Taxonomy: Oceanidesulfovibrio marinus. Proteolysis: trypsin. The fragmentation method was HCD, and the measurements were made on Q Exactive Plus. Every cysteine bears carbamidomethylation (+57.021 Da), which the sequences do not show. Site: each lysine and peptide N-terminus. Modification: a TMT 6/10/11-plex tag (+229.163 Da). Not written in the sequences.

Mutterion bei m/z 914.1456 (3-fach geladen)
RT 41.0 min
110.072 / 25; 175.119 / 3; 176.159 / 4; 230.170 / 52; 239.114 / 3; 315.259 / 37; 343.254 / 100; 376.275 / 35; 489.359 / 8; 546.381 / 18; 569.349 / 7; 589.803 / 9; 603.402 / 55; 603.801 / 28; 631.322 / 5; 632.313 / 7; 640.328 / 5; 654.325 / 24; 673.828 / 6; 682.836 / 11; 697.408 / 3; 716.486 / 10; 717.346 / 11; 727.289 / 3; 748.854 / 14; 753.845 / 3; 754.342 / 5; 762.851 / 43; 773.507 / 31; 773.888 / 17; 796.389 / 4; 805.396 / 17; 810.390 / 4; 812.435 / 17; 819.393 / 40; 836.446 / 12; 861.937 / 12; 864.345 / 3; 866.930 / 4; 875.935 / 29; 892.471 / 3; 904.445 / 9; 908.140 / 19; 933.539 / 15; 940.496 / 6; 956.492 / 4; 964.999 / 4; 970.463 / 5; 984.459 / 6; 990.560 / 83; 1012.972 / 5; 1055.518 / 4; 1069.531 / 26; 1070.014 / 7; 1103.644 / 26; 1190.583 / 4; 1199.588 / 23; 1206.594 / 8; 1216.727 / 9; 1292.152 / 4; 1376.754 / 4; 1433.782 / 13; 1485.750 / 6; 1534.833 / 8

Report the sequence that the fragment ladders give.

The precursor at m/z 914.1456 with charge 3+ has a neutral mass of 2739.415 Da.

Reading from the C-terminal end, the y series starts at water plus a proton (19.018):
y1 376.275: +357.257 = K(+229.16)
y2 489.359: +113.084 = L/I
y3 546.381: +57.022 = G
y4 603.402: +57.021 = G
y5 716.486: +113.084 = L/I
y6 773.507: +57.021 = G
y7 933.539: +160.032 = C(+57.02)
y8 990.560: +57.021 = G
y9 1103.644: +113.084 = L/I
y10 1216.727: +113.083 = L/I
y11 1376.754: +160.027 = C(+57.02)
y12 1433.782: +57.028 = G
y13 1534.833: +101.051 = T
Last y ion to MH+: 1205.59 = a gap of unknown composition

b ladder from the N-terminus, baseline proton = 1.007:
b1 343.254: +342.247 = L/I with the terminal +229.16
b3 569.349: +226.095 = perhaps E + P (order unknown)
b4 697.408: +128.059 = Q
b5 812.435: +115.027 = D
b6 940.496: +128.061 = Q
b7 1069.531: +129.035 = E
b8 1206.594: +137.063 = H

Combined: L{226.095}QDQEHTGCLLGCGLGGLK. These steps give only the mass of each gap. Any L could be I.

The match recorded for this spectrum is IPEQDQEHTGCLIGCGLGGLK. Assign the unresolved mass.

Gap 226.095 -> PE (226.095)
Its calculated mass is 2739.409 Da, and the precursor gives 2739.415.

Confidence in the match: 99%
Ions assigned: 376.275 is y1 | 489.359 is y2 | 546.381 is y3 | 603.402 is y4 | 716.486 is y5 | 773.507 is y6 | 933.539 is y7 | 990.560 is y8 | 1103.644 is y9 | 1216.727 is y10 | 1376.754 is y11 | 1433.782 is y12 | 1534.833 is y13 | 836.446 is y14++ | 964.999 is y16++ | 1199.588 is y20++ | 343.254 is b1 | 569.349 is b3 | 697.408 is b4 | 812.435 is b5 | 940.496 is b6 | 1069.531 is b7 | 1206.594 is b8 | 603.801 is b8++ | 654.325 is b9++ | 682.836 is b10++ | 762.851 is b11++ | 819.393 is b12++ | 875.935 is b13++ | 904.445 is b14++ | 984.459 is b15++ | 1012.972 is b16++ | 956.492 is y16-NH3++ | 1190.583 is y20-H2O++ | 673.828 is b10-H2O++ | 753.845 is b11-H2O++ | 754.342 is b11-NH3++ | 810.390 is b12-H2O++ | 866.930 is b13-H2O++ | 315.259 is a1 | 908.140 is prec-H2O+++ | 239.114 is HT internal | 727.289 is PEQDQE internal | 110.072 is Imm-H | 230.170 is cleaved tag